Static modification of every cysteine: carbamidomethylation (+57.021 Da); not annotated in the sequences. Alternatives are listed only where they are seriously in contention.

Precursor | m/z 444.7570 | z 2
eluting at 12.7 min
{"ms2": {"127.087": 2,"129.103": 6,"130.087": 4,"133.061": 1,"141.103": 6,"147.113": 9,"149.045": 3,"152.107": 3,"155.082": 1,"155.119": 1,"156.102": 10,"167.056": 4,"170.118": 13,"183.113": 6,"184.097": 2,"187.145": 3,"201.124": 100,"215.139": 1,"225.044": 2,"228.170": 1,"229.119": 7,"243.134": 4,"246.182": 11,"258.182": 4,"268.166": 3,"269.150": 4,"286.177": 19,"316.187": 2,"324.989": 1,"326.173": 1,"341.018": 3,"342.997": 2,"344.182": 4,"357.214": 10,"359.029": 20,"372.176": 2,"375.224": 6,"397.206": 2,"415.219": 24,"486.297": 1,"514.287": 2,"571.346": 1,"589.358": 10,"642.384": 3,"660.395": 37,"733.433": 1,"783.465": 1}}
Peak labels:
m/z 129.103: y1-H2O
m/z 130.087: y1-NH3
m/z 147.113: y1
m/z 201.124: a2
m/z 228.170: y2-H2O
m/z 229.119: b2
m/z 246.182: y2
m/z 286.177: y4-H2O(2+)
m/z 316.187: internal K(+86.04)E-CO
m/z 326.173: internal K(+86.04)E-H2O
m/z 344.182: internal K(+86.04)E
m/z 357.214: y3-H2O
m/z 375.224: y3
m/z 397.206: internal AK(+86.04)E-H2O
m/z 415.219: internal AK(+86.04)E
m/z 514.287: b4
m/z 571.346: y4-H2O
m/z 589.358: y4
m/z 642.384: y5-H2O
m/z 660.395: y5
Peptide matches: {"DIAK(+86.04)EVK": "fairly high, 90%"}
Modified residues: hydroxyisobutyrylation on K4
Calculated monoisotopic mass: 887.4964 Da
Order not shown by the fragments: D1-I2

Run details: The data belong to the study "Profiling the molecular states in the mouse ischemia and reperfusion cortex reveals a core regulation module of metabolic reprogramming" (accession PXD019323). The material is from Mus musculus. Proteins were digested with trypsin. Instrument: Q Exactive Plus; fragmentation: HCD.